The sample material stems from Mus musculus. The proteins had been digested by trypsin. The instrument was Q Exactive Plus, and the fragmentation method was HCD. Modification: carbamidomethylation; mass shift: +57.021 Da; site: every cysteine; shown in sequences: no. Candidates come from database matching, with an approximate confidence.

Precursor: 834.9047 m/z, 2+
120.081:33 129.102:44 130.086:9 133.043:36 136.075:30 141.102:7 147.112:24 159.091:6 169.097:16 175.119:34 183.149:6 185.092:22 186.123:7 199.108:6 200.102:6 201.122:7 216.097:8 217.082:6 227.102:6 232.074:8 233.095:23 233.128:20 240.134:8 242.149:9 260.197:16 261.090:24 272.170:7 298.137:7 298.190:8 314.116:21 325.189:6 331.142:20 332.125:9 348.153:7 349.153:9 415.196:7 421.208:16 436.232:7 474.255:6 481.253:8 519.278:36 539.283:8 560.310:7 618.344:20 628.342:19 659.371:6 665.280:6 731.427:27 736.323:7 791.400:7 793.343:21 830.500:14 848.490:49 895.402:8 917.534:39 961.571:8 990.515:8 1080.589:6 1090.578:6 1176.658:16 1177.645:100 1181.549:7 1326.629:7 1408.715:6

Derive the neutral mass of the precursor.
1667.795 Da, calculated as (m/z − 1.00728) × 2.

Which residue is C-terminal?
K, that is, lysine.

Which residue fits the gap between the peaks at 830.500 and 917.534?
Measured gap 87.034 versus residue mass 87.032: a match to serine (S).

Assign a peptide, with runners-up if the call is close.
EMACPYSVLVSGDIK
Confidence: 0.99
Next best: none in contention

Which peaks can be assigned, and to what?
129.102 y_1-H2O
130.086 y_1-NH3
133.043 imm(C(cam))
136.075 imm(Y)
147.112 y_1
232.074 internal AC
233.095 a_2
260.197 y_2
261.090 b_2
314.116 b_3-H2O
332.125 b_3
348.153 internal PYS
519.278 y_5
560.310 internal PYSVL
618.344 y_6
659.371 internal PYSVLV
731.427 y_7
830.500 y_8
917.534 y_9
1080.589 y_10
1177.645 y_11
1408.715 y_13

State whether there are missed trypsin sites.
Missed cleavages: none.